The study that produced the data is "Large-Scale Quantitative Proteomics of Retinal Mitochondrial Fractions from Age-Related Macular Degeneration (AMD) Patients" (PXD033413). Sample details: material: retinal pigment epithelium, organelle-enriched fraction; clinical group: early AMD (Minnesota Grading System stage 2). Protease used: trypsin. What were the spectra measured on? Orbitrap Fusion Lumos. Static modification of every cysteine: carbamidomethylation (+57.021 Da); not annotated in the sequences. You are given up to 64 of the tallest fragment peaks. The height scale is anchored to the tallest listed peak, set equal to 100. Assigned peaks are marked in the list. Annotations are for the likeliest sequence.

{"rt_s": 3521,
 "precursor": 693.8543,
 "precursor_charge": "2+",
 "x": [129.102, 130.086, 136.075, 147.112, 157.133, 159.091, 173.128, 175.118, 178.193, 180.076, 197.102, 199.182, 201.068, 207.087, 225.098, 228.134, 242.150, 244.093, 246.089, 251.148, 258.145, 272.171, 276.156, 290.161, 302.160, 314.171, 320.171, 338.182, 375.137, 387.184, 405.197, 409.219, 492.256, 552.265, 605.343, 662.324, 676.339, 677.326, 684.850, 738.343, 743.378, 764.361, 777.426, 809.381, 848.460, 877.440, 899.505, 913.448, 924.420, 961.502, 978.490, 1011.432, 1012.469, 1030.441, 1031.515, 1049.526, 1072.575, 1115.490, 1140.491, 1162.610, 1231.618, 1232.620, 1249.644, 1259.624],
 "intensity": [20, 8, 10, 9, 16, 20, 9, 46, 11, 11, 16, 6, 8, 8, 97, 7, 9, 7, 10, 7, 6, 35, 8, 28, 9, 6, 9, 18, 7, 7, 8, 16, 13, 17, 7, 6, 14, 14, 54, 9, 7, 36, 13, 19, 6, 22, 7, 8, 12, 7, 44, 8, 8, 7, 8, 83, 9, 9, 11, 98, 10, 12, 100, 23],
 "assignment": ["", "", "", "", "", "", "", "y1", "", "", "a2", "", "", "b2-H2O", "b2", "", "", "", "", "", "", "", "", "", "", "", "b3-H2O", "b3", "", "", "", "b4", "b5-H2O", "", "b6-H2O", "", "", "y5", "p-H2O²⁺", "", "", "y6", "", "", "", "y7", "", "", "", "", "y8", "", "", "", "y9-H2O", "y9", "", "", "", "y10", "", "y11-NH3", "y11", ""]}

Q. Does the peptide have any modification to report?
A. No.

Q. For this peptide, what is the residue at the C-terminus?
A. The residue is arginine (R).

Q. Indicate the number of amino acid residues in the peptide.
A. Residue count: 12.

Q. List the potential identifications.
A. HSLATISLEMER
Probability correct: 99%
Next best: n/a

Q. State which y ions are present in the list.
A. y1, y5, y6, y7, y8, y9, y10 and y11.

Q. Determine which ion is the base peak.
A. The ion y11 gives the peak at m/z 1249.644; it corresponds to the last 11 residues (SLATISLEMER), charge 1+.

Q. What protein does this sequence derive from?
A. Rootletin (CROCC, Q5TZA2), residues 1083 to 1094.

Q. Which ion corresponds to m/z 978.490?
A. m/z 978.490 is labelled y8, which refers to the last 8 residues (TISLEMER), charge 1+.